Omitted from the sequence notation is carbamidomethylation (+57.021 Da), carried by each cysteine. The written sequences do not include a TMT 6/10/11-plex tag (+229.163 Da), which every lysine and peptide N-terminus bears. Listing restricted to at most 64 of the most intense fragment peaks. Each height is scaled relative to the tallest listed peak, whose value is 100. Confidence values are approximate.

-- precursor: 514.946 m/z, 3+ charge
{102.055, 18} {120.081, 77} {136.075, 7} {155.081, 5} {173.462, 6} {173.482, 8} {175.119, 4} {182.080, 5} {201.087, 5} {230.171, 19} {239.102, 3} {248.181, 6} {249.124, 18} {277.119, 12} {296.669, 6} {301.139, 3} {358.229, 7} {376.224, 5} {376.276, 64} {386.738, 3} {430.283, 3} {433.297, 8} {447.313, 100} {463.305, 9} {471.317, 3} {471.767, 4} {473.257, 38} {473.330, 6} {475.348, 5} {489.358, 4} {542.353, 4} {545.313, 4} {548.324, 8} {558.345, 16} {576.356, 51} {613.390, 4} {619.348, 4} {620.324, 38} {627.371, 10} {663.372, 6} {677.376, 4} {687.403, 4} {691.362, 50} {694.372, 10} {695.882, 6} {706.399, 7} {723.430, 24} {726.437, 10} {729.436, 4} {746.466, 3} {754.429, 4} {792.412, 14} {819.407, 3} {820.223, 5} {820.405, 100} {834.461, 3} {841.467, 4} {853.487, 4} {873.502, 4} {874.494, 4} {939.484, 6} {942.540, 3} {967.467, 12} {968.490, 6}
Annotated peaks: 820.405 b5+, 447.313 y2+, 120.081 Imm-F, 376.276 y1+, 576.356 y3+, 691.362 b4+, 473.257 b2+, 620.324 b3+, 723.430 y4+, 230.171 cleaved tag, 249.124 internal EF-CO, 102.055 Imm-E, 558.345 y3-H2O+, 792.412 a5+, 277.119 internal EF, 967.467 b6+, 706.399 y4-NH3+, 358.229 b1+, 939.484 a6+, 201.087 internal AE, 834.461 y5-H2O+, 430.283 y2-NH3+
Call: QDFAEFEAK (99%)
Elemental formula: C65[13C]8H109N13[15N]2O21
Share of listed intensity explained: 76%
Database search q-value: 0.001
Protein: Intraflagellar transport protein 81 (IFT81, Q68RJ5)
Protein's organism: Chlamydomonas reinhardtii
Neutral mass: 1541.816 Da
Order not fixed by the main ion series: none

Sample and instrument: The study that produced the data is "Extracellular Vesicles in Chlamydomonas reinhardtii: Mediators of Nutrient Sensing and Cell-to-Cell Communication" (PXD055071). Source species: Chlamydomonas reinhardtii. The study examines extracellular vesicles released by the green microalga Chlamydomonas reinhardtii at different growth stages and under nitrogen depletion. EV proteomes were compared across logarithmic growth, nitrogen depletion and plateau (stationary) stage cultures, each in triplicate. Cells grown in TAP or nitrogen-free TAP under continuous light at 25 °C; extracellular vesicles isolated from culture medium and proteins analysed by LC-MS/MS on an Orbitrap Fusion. The sample: material: extracellular vesicles from culture medium. Digest: trypsin. Spectra were recorded on Orbitrap Fusion using HCD fragmentation.